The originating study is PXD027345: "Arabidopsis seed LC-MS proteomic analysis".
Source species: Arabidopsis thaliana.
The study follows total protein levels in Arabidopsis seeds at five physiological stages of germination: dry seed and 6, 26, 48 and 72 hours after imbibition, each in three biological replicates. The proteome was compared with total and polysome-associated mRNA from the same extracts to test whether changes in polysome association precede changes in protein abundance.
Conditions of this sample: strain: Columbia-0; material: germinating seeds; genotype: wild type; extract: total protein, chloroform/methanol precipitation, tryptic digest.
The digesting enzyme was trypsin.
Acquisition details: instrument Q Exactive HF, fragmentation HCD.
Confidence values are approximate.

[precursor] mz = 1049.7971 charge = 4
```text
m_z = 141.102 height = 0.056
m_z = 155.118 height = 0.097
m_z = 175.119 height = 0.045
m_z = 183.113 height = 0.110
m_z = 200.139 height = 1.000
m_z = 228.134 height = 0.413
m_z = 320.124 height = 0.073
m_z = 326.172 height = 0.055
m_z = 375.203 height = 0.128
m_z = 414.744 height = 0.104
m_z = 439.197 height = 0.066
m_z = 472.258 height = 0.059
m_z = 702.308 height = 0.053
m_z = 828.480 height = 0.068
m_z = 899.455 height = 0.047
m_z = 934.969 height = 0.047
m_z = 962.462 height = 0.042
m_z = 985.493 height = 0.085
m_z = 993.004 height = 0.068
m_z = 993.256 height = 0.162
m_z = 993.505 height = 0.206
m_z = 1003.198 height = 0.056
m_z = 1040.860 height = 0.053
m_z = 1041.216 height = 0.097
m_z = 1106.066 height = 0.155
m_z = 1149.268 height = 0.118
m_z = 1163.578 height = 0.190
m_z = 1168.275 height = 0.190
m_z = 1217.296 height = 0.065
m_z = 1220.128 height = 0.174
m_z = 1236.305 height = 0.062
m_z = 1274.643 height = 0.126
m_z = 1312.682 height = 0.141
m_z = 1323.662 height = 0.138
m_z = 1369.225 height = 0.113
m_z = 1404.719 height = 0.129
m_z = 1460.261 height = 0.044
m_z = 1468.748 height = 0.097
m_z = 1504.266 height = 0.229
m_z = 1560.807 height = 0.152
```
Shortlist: {"NIFNGFGPEVIAQALK(+58.01)IDLQTAQQLQNQDDNRGNIVR": "doubtful, 30%"}
Peak labels:
```text
m_z = 141.102 height = 0.056 ion = ?
m_z = 155.118 height = 0.097 ion = ?
m_z = 175.119 height = 0.045 ion = y1
m_z = 183.113 height = 0.110 ion = ?
m_z = 200.139 height = 1.000 ion = a2
m_z = 228.134 height = 0.413 ion = b2
m_z = 320.124 height = 0.073 ion = ?
m_z = 326.172 height = 0.055 ion = int PEV
m_z = 375.203 height = 0.128 ion = b3
m_z = 414.744 height = 0.104 ion = y7++
m_z = 439.197 height = 0.066 ion = ?
m_z = 472.258 height = 0.059 ion = y8++
m_z = 702.308 height = 0.053 ion = ?
m_z = 828.480 height = 0.068 ion = y7
m_z = 899.455 height = 0.047 ion = y15++
m_z = 934.969 height = 0.047 ion = y16++
m_z = 962.462 height = 0.042 ion = ?
m_z = 985.493 height = 0.085 ion = y17++
m_z = 993.004 height = 0.068 ion = ?
m_z = 993.256 height = 0.162 ion = ?
m_z = 993.505 height = 0.206 ion = ?
m_z = 1003.198 height = 0.056 ion = ?
m_z = 1040.860 height = 0.053 ion = ?
m_z = 1041.216 height = 0.097 ion = y27+++
m_z = 1106.066 height = 0.155 ion = y19++
m_z = 1149.268 height = 0.118 ion = ?
m_z = 1163.578 height = 0.190 ion = y20++
m_z = 1168.275 height = 0.190 ion = ?
m_z = 1217.296 height = 0.065 ion = ?
m_z = 1220.128 height = 0.174 ion = y21++
m_z = 1236.305 height = 0.062 ion = ?
m_z = 1274.643 height = 0.126 ion = ?
m_z = 1312.682 height = 0.141 ion = ?
m_z = 1323.662 height = 0.138 ion = ?
m_z = 1369.225 height = 0.113 ion = ?
m_z = 1404.719 height = 0.129 ion = ?
m_z = 1460.261 height = 0.044 ion = y25-H2O++
m_z = 1468.748 height = 0.097 ion = ?
m_z = 1504.266 height = 0.229 ion = ?
m_z = 1560.807 height = 0.152 ion = b28-H2O++
```